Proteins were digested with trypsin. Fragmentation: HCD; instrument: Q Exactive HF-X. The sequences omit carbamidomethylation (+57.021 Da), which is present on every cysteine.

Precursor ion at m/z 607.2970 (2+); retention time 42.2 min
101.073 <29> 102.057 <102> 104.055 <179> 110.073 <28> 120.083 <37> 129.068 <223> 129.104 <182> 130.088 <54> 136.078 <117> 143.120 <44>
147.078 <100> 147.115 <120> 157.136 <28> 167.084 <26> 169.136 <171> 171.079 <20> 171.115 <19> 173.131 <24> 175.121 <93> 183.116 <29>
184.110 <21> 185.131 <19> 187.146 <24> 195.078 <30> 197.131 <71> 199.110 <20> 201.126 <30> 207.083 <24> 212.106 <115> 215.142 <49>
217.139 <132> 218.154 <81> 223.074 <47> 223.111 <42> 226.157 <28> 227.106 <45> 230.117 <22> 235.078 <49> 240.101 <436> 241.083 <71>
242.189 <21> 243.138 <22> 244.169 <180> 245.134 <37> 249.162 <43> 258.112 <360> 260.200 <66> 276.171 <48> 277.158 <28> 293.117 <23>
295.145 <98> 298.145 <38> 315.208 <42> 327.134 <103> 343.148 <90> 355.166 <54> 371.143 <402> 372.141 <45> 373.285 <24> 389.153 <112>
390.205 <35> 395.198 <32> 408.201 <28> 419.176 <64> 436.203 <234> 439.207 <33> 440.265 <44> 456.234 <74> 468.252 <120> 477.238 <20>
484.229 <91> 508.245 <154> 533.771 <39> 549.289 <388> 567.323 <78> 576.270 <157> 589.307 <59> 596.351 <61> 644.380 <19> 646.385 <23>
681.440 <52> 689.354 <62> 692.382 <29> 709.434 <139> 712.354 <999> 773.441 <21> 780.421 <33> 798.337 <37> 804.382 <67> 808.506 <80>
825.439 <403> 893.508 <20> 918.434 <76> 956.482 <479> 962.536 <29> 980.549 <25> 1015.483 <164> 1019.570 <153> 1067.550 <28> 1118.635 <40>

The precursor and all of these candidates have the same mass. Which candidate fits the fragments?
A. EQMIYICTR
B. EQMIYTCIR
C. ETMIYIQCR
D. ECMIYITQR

It's A: EQMIYICTR. Counting the matched b and y ions gives 9 for A, 7 for B, 1 for C and 1 for D.

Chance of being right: 0.99
Peak identities: {"175.121": "y1", "276.171": "y2", "436.203": "y3", "549.289": "y4", "712.354": "y5", "825.439": "y6", "956.482": "y7", "258.112": "b2", "389.153": "b3", "419.176": "y3-NH3", "533.771": "y8-H2O 2+", "240.101": "b2-H2O", "241.083": "b2-NH3", "371.143": "b3-H2O", "484.229": "b4-H2O", "102.057": "a1", "230.117": "a2", "217.139": "int(MI-CO)", "245.134": "int(MI)", "249.162": "int(IY-CO)", "277.158": "int(IY)", "408.201": "int(MIY)", "101.073": "Imm-Q", "104.055": "Imm-M", "136.078": "Imm-Y"}